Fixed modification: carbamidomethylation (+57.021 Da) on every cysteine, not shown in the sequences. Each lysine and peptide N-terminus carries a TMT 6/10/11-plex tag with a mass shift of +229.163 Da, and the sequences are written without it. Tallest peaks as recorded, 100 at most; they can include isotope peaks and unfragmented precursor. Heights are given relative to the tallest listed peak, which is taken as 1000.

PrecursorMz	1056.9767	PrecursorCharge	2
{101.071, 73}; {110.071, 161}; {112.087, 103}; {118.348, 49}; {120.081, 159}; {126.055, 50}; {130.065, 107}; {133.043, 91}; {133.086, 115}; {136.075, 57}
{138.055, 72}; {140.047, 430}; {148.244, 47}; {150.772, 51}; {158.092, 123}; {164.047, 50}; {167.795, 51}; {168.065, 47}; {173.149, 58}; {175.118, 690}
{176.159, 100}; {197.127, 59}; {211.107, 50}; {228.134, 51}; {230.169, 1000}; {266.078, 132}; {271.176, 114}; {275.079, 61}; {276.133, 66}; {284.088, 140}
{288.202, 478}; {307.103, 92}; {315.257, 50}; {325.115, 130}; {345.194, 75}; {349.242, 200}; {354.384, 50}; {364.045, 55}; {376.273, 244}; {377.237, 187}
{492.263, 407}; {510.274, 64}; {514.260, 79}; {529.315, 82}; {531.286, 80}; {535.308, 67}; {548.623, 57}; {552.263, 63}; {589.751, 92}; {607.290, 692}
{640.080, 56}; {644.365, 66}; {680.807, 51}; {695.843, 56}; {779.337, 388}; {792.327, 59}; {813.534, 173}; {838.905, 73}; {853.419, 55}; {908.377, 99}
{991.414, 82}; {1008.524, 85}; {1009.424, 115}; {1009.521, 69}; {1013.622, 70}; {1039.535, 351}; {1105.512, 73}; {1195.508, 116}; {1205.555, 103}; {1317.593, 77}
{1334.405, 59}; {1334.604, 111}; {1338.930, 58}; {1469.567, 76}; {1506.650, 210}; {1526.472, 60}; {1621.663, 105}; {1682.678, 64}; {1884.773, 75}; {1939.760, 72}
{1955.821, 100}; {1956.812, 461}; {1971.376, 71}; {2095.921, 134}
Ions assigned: 112.087: imm R-NH3; 120.081: imm F; 133.043: imm C(cam); 158.092: y1-NH3; 175.118: y1; 228.134: internal NL; 230.169: cleaved tag; 271.176: y2-NH3; 275.079: internal CN; 288.202: y2; 349.242: a1; 377.237: b1; 492.263: b2; 514.260: y4-NH3; 531.286: y4; 607.290: b3; 644.365: y5; 779.337: b5; 908.377: b6; 991.414: b7-H2O; 1009.424: b7; 1195.508: b8; 1205.555: y9; 1317.593: y10-NH3; 1334.604: y10; 1469.567: b10; 1506.650: y12; 1621.663: y13
Peptide call: FDDGDETWCNLNEIR, probability 0.99
Calculated monoisotopic mass: 2111.9421 Da; Share of listed intensity explained: 53%; Bond coverage: 11 of 14; From protein: Tudor domain-containing protein (NEMVEDRAFT_v1g248415, A7T0X8); Observed mass: 2111.939 Da; Residues whose order the peaks leave open: G4-D5, C9-N10, N12-E13

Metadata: Organism of origin: Nematostella vectensis. Conditions of this sample: material: decellularized mesoglea (extracellular matrix). Digestion was done with trypsin. Mass spectrometer: Q Exactive.